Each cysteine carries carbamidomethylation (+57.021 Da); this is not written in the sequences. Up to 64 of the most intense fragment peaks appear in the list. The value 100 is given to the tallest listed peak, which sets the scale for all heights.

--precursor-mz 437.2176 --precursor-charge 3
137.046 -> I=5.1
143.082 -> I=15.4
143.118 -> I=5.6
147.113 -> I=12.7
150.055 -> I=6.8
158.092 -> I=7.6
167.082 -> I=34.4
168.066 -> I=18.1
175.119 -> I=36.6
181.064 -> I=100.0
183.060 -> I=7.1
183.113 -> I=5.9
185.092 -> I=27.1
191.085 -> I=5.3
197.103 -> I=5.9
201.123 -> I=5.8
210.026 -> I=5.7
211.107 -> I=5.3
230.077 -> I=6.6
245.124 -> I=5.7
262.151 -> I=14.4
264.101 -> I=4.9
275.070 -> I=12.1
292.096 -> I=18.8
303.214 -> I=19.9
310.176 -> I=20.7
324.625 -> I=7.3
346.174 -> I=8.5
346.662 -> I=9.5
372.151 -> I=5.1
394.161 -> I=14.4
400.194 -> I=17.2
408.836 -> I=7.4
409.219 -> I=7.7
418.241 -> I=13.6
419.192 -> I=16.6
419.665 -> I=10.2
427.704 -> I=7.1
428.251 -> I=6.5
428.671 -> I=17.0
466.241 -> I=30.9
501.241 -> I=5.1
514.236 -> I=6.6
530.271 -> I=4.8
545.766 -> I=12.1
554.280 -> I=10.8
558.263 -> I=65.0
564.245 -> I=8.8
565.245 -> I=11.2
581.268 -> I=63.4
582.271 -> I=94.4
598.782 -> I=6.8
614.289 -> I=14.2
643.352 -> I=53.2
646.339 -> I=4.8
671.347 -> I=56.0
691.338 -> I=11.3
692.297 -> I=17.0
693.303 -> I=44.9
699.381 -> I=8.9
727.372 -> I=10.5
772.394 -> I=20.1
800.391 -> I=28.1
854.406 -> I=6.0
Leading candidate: LNDLYHNHQR, probability 70%
Precursor neutral mass: 1308.631 Da
Fragment matches: 158.092: y1-NH3+ | 175.119: y1+ | 211.107: b2-NH3+ | 346.174: y5++ | 419.192: y6-NH3++ | 427.704: y6++ | 554.280: y4+ | 598.782: y9++ | 691.338: y5+ | 854.406: y6+

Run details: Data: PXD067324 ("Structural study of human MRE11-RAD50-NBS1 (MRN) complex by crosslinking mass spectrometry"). The sample under study is from Homo sapiens. The sample: material: purified recombinant MRN complex with ATM and DNA; strain: Expi293F (expression host); treatment: BS3 crosslinking with 80 bp dsDNA, ATP and ATM; extract: in-gel trypsin digest. The proteins were cleaved with trypsin. Data were collected on Orbitrap Exploris 480. Fragment peaks have been charge-reduced to 1+ wherever their charge could be determined.